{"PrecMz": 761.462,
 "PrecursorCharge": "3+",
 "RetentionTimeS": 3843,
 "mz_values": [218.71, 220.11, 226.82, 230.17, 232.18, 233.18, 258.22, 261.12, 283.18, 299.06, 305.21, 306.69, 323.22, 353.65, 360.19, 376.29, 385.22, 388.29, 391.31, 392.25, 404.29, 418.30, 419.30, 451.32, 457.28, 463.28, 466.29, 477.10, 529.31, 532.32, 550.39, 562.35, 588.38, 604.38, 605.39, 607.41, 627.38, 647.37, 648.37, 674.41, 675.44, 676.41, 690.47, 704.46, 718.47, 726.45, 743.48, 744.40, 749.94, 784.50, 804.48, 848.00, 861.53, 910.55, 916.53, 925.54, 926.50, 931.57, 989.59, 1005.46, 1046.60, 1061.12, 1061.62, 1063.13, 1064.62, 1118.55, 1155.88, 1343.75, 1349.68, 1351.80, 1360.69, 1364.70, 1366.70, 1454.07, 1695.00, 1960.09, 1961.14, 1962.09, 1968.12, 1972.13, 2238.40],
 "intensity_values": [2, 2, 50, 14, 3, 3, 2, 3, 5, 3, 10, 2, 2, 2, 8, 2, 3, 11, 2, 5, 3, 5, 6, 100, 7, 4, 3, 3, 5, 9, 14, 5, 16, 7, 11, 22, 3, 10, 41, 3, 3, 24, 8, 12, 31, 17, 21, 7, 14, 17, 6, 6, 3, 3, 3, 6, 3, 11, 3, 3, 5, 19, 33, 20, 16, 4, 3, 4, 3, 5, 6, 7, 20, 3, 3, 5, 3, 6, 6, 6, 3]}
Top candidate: [TMTpro]-SAVLEK[TMTpro]DFPVHK[TMTpro]
P(correct): 99%
Lower-ranked matches: -
Mods: a TMTpro tag on the N-terminus, a TMTpro tag on K6 and a TMTpro tag on K12 | Formula: C87[13C]21H175N19[15N]6O27 | Calculated monoisotopic mass: 2281.3616 Da | Intensity explained: 31% | Backbone bonds with an ion: 10 of 11 | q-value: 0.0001 | Order taken from the database: P9-V10
Peak labels: 305.21 is intact tag, 392.25 is b1, 451.32 is y1, 463.28 is b2, 466.29 is y5²⁺, 562.35 is b3, 588.38 is y2, 675.44 is b4, 676.41 is b7²⁺, 749.94 is b8²⁺, 784.50 is y4, 804.48 is b5, 848.00 is b10²⁺, 910.55 is y10²⁺, 916.53 is b11²⁺, 931.57 is y5, 1046.60 is y6, 1351.80 is b7, 1695.00 is b10

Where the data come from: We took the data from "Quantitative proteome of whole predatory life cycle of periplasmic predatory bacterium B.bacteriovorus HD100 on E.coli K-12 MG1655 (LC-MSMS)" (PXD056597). Source organism: Bdellovibrio bacteriovorus HD100. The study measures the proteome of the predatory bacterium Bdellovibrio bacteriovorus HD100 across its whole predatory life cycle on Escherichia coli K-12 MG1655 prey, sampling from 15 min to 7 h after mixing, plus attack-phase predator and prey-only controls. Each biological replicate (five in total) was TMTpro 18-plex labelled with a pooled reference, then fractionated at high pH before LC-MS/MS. Conditions of this sample: strain: HD100 and K-12 MG1655; material: cell pellet; genotype: wild type; medium: Ca/HEPES buffer. For digestion, trypsin was used. The experiment used Orbitrap Fusion Lumos as its mass spectrometer.